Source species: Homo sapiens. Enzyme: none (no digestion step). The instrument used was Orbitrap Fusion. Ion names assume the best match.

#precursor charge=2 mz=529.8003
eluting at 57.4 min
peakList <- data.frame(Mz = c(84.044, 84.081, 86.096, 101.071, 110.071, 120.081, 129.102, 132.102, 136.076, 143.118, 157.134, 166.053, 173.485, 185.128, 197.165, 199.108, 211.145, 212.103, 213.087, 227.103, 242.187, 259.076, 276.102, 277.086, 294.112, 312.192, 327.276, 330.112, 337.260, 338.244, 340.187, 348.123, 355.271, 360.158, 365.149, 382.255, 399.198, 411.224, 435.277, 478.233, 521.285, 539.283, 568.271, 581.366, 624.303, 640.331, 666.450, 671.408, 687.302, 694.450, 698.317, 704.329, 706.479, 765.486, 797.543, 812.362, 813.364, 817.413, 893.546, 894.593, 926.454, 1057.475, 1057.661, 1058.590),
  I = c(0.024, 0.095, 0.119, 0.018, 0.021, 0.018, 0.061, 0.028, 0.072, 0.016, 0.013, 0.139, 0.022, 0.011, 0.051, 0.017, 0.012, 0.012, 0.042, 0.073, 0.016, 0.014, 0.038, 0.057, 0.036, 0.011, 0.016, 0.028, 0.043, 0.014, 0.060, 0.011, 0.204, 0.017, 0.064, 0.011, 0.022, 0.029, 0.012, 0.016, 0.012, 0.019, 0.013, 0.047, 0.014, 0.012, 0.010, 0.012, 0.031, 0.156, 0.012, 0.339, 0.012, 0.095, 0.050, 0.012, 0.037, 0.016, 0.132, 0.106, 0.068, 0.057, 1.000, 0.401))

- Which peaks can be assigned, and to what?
  immonium E-H2O at 84.044 | immonium K-NH3 at 84.081 | immonium L/I at 86.096 | immonium Q at 101.071 | y1 at 166.053 | b2 at 242.187 | y2-H2O at 276.102 | y2-NH3 at 277.086 | y2 at 294.112 | a3 at 327.276 | b3-H2O at 337.260 | b3-NH3 at 338.244 | int LPE at 340.187 | y3-NH3 at 348.123 | b3 at 355.271 | y3 at 365.149 | int PEIA at 411.224 | y4 at 478.233 | parent-NH3²⁺ at 521.285 | int PEIAQ at 539.283 | b5 at 581.366 | y6-CH4SO at 640.331 | y6-NH3 at 687.302 | b6 at 694.450 | y6 at 704.329 | b7 at 765.486 | y7 at 817.413 | b8 at 893.546 | parent at 1058.590

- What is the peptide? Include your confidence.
  KLLPEIAQM[Oxidation]
Match probability: 99%

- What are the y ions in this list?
  y1, y2, y3, y4, y6 and y7.